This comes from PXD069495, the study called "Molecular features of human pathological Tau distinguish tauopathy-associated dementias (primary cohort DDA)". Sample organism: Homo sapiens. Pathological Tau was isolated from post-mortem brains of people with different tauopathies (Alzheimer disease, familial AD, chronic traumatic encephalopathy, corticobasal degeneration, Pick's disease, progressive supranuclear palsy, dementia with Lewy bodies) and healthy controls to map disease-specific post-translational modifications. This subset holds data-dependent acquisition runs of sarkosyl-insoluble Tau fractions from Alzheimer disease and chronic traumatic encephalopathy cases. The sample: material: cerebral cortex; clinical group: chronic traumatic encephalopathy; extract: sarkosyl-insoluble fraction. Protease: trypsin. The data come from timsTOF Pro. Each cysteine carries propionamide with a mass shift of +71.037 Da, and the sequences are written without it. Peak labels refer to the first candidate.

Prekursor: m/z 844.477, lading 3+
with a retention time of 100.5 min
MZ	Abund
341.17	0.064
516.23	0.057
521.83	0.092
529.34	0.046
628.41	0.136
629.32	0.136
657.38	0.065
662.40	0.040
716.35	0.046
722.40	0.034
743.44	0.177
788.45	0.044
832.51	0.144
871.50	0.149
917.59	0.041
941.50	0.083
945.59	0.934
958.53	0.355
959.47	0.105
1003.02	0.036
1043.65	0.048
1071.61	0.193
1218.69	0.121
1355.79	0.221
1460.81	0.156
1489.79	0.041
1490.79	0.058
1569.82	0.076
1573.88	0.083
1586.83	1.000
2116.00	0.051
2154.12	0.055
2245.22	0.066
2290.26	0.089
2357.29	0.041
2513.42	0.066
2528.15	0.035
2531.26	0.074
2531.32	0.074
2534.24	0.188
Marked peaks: 521.83 = b10++, 529.34 = y4, 628.41 = y5, 629.32 = int(PPCFL), 657.38 = b12++, 662.40 = b6, 722.40 = b13-NH3++, 743.44 = y6, 832.51 = b8, 871.50 = y7, 917.59 = a9, 941.50 = y8-NH3, 945.59 = b9, 958.53 = y8, 1071.61 = y9, 1218.69 = y10, 1460.81 = b13, 1489.79 = y12, 1490.79 = y12 13C, 1569.82 = y13-NH3, 1573.88 = b14, 1586.83 = y13, 2290.26 = y20, 2357.29 = b21
Peptide matches:
1. LQLGIHGLIPPCFLSQDVQLLR (very strong, 99%)
Theoretical neutral mass: 2530.4094 Da; Share of listed intensity explained: 78%; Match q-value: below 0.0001; Organism: Homo sapiens; Measured neutral mass: 2530.409 Da; Order not fixed by the main ion series: L1-Q2, L3-H6, G7-L8, P11-C12, Q19-L21